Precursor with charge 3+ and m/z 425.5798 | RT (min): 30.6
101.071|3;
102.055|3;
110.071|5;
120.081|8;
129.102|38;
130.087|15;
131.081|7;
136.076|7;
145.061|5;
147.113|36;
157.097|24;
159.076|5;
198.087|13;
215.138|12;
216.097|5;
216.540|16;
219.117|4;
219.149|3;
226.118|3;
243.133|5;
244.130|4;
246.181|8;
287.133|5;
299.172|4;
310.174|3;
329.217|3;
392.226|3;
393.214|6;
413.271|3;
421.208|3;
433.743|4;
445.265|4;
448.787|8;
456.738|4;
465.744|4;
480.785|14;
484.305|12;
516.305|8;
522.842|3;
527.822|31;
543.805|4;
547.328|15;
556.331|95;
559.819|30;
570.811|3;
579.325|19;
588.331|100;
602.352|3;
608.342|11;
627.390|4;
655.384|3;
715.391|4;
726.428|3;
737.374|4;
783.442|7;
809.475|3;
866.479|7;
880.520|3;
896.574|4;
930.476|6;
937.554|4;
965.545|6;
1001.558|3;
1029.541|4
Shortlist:
#1 VGSAALRVQM(ox)VK [99%]
Calculated mass: 1273.7176 Da
Matched intensity: 75%
Bond coverage: 9 of 11
Neutral mass: 1273.718 Da
What each peak is: y(11)^2 588.331; y(11)-CH4SO^2 556.331; a(2) 129.102; y(1) 147.113; y(10)-CH4SO^2 527.822; y(10)^2 559.819; b(2) 157.097; y(11)-H2O^2 579.325; y(1)-NH3 130.087; y(8)^2 480.785; int. GSA-H2O 198.087; y(9)-CH4SO^2 484.305; y(9)^2 516.305; y(2) 246.181; y(8)-CH4SO^2 448.787; int. SA-CO 131.081; b(10)-CH4SO 965.545; y(3) 393.214; int. GS 145.061; int. GSAA 287.133; int. GSA 216.097; int. SA 159.076; y(7)^2 445.265; b(10) 1029.541; b(3) 244.130; a(7) 627.390; b(7) 655.384; a(10) 1001.558; y(3)-CH4SO 329.217; b(3)-H2O 226.118; immonium Q 101.071

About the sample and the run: Species: Mus musculus. Recorded for this sample: strain: NRAS-mutated mouse melanoma cells; material: cultured melanoma cells; medium: HAM F-12 with 10% fetal bovine serum; extract: anti-ARAF immunoprecipitation, on-bead tryptic digest. Proteins were proteolysed with trypsin. How were the spectra acquired? On Q Exactive HF-X, using HCD.